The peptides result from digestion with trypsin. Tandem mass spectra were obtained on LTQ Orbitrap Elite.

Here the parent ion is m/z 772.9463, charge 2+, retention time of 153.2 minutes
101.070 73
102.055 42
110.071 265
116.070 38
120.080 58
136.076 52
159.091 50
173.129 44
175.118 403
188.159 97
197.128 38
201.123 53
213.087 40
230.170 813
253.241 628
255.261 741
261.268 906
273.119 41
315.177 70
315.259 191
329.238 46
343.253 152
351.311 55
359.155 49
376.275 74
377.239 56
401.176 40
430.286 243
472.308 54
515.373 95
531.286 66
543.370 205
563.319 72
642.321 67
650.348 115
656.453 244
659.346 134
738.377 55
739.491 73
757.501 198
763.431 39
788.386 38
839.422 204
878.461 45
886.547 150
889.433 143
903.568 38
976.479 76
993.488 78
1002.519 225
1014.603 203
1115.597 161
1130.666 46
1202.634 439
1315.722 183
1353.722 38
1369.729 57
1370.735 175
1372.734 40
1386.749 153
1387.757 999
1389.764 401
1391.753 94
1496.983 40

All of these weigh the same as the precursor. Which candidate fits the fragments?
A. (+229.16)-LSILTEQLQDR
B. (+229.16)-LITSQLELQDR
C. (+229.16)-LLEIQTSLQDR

The answer is (+229.16)-LSILTEQLQDR, option A.

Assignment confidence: very high
Explained peaks:
Q immonium 101.070
E immonium 102.055
y1 175.118
whole tag 230.170
y2-NH3 273.119
a1 315.259
b1 343.253
internal TEQ 359.155
y3-NH3 401.176
b2 430.286
a3 515.373
y4 531.286
b3 543.370
y5-NH3 642.321
b4 656.453
y5 659.346
b5-H2O 739.491
b5 757.501
y6 788.386
b6 886.547
y7 889.433
y8 1002.519
b7 1014.603
y9 1115.597
y10 1202.634